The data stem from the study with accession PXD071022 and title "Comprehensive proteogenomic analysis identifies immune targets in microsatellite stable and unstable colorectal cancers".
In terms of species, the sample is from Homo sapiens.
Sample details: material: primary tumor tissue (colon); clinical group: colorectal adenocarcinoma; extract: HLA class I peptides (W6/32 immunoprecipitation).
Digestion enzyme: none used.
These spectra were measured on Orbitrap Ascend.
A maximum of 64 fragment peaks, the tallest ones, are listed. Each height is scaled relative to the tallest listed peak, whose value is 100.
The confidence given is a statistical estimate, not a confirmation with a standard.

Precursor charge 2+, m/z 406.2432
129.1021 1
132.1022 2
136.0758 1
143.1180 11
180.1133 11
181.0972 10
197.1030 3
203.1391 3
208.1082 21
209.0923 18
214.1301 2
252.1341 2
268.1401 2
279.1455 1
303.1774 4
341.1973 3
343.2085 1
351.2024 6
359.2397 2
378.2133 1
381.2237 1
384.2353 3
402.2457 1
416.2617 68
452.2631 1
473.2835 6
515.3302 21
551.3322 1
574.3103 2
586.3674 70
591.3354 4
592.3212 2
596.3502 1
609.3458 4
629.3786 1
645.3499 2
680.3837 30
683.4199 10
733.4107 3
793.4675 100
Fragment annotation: y(1) at 132.1022, y(2) at 203.1391, b(2)-H2O at 208.1082, b(2)-NH3 at 209.0923, int. GR at 214.1301, b(3)-H2O at 279.1455, y(3) at 359.2397, b(4)-H2O at 378.2133, int. AVGR at 384.2353, y(4) at 416.2617, y(5) at 515.3302, y(6) at 586.3674, b(6)-H2O at 591.3354, b(6)-NH3 at 592.3212, b(6) at 609.3458, b(7) at 680.3837, y(7) at 683.4199
Peptide call: QPAVGRAL - very strong
Mods: none | Explained intensity: 60% | Bonds covered: 7 of 7 | Protein match: Cocaine esterase (CES2, O00748) | Location: 523-530 | Species: Homo sapiens | Neutral mass: 810.472 Da | Order not fixed by the main ion series: none